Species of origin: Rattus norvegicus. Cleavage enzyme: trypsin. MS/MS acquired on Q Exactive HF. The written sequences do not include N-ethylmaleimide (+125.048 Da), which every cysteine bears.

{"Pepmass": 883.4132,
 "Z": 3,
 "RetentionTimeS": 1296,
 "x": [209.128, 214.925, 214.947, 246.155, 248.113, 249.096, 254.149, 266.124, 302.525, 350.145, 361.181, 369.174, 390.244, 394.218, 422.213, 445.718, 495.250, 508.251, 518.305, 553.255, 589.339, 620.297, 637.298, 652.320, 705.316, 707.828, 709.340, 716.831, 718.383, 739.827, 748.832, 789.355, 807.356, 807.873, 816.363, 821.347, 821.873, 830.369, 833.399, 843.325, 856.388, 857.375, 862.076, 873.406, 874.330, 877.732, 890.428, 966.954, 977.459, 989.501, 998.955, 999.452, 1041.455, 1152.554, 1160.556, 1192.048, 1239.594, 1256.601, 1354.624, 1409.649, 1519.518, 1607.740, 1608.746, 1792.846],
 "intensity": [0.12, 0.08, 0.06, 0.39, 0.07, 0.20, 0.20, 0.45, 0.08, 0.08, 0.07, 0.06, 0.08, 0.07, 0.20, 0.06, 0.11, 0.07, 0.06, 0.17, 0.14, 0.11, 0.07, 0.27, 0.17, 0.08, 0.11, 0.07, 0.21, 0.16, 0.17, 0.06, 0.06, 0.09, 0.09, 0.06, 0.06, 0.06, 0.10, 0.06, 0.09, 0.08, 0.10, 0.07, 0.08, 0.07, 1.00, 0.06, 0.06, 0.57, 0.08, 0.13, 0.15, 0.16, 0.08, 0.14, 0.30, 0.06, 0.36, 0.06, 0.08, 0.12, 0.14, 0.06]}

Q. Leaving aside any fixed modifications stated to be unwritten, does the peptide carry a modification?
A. Negative.

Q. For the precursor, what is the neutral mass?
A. Neutral mass = 3 × (m/z − 1.00728) = 2647.218 Da.

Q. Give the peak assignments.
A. 390.244 [y3 +SKR] | 518.305 [y4 +Q] | 589.339 [y5 +A] | 718.383 [y6 +E] | 833.399 [y7 +D] | 890.428 [y8 +G] | 445.718 [y8^2] | 989.501 [y9 +V] | 495.250 [y9^2] | 1152.554 [y10 +Y] | 998.955 [y17^2] | 1192.048 [y21^2] | 266.124 [b2 +HQ] | 422.213 [b4 +GV] | 553.255 [b5 +M] | 652.320 [b6 +V] | 709.340 [b7 +G] | 748.832 [b13^2] | 830.369 [b14^2 +Y] | 873.406 [y8-17] | 248.113 [b2-18] | 249.096 [b2-17] | 739.827 [b13-18^2] | 821.347 [b14-18^2] | 394.218 [a4] | 877.732 [p-17^3] | 999.452 [y17^2 iso1]

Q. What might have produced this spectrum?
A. HQGVMVGMGQKDCYVGDEAQSKR (90%)